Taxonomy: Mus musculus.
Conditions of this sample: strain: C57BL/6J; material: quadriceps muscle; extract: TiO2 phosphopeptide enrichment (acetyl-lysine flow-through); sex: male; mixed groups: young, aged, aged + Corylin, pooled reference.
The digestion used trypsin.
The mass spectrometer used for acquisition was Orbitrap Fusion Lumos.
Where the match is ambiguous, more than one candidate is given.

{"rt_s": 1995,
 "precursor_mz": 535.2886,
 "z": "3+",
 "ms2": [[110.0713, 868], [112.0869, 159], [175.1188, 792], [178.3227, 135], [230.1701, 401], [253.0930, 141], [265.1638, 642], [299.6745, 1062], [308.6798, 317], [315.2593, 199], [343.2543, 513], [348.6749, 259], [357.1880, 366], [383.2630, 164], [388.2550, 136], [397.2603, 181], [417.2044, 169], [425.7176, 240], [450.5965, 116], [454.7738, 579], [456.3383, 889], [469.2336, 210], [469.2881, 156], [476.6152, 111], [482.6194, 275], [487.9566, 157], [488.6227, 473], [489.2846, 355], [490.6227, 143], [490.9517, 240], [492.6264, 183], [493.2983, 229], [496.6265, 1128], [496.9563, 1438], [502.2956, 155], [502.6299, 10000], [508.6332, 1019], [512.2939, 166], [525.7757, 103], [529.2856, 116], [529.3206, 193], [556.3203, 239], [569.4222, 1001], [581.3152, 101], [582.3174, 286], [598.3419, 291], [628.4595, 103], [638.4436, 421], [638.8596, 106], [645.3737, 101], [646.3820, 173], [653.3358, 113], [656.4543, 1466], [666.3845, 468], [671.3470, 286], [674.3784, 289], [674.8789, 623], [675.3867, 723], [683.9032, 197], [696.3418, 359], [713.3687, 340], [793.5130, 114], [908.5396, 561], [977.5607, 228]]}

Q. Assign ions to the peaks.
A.
175.1188	y1 +R
529.3206	y4 +PTR
265.1638	y4++
343.2543	b1 +[TMT6plex]-I
456.3383	b2 +L
569.4222	b3 +L
656.4543	b4 +S
793.5130	b5 +H
397.2603	b5++
908.5396	b6 +D
454.7738	b6++
512.2939	y4-NH3
598.3419	y5-H3PO4
299.6745	y5-H3PO4++
713.3687	y6-H3PO4
357.1880	y6-H3PO4++
425.7176	y7-H3PO4++
469.2336	y8-H3PO4++
525.7757	y9-H3PO4++
582.3174	y10-H3PO4++
638.4436	b4-H2O
388.2550	b5-H2O++
977.5607	b7-H3PO4
489.2846	b7-H3PO4++
666.3845	b10-H3PO4++
315.2593	a1
628.4595	a4
502.6299	precursor-H3PO4+++
529.2856	precursor-H2O+++
253.0930	int HD
110.0713	imm. H
112.0869	imm. R-NH3
230.1701	cleaved tag

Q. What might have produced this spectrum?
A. [TMT6plex]-ILLSHDS[Phospho]PTRR (prob. 0.99)

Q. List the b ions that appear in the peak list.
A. b1, b2, b3, b4, b5 and b6.

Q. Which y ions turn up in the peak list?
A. y1 and y4.

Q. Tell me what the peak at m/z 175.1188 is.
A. m/z 175.1188, ion y1, the last residue (R), charge 1+.

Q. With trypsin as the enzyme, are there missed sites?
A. 1, C-terminal to R10.